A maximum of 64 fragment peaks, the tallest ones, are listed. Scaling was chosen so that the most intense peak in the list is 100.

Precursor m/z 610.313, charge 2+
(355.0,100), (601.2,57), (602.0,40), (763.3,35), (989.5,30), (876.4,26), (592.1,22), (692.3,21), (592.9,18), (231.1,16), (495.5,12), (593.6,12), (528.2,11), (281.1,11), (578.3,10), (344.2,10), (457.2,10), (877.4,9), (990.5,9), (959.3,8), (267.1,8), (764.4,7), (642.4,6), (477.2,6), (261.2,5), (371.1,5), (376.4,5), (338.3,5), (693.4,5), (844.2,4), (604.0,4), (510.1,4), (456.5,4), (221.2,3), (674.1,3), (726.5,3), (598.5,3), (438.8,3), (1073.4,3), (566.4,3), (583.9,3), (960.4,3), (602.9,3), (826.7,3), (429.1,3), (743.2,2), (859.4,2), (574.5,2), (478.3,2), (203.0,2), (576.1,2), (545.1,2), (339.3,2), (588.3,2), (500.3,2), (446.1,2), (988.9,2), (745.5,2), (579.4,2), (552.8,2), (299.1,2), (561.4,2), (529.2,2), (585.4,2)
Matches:
#1 TEIIANTTDNK - 0.99
Modified residues: none
Molecular formula: C50H86N14O21
Calculated monoisotopic mass: 1218.6092 Da
Cleavages seen: 8 of 10
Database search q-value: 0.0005
Protein: Uncharacterized protein (SAMN02745229_01928, A0A1M5Z2K8)
Protein positions: 151-161
Protein's organism: Butyrivibrio fibrisolvens
Measured neutral mass: 1218.611 Da
Labelled peaks:
- 261.2: y2
- 477.2: y4
- 578.3: y5
- 692.3: y6
- 763.3: y7
- 876.4: y8
- 438.8: y8++
- 989.5: y9
- 495.5: y9++
- 231.1: b2
- 344.2: b3
- 457.2: b4
- 528.2: b5
- 642.4: b6
- 959.3: b9
- 1073.4: b10
- 859.4: y8-NH3
- 203.0: a2
- 500.3: a5
- 601.2: parent-H2O++
- 478.3: y4 iso1
- 529.2: b5 iso1
- 579.4: y5 iso1
- 693.4: y6 iso1
- 764.4: y7 iso1
- 877.4: y8 iso1
- 960.4: b9 iso1
- 990.5: y9 iso1

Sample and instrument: Synthetic consortia of gut-derived bacteria were grown as single cultures, pairwise cultures and four-member communities in YCFA medium with wheat straw fiber or fructose as the carbon source. Proteomes of cell pellets and supernatants were profiled to test how community partners, versus carbon source, shape each species' protein abundance and functional overlap. Conditions of this sample: medium: YCFA medium. Enzyme used for proteolysis: trypsin. Peptide fragmentation: CID. Low-resolution MS/MS; allow 0.5 m/z on fragment masses.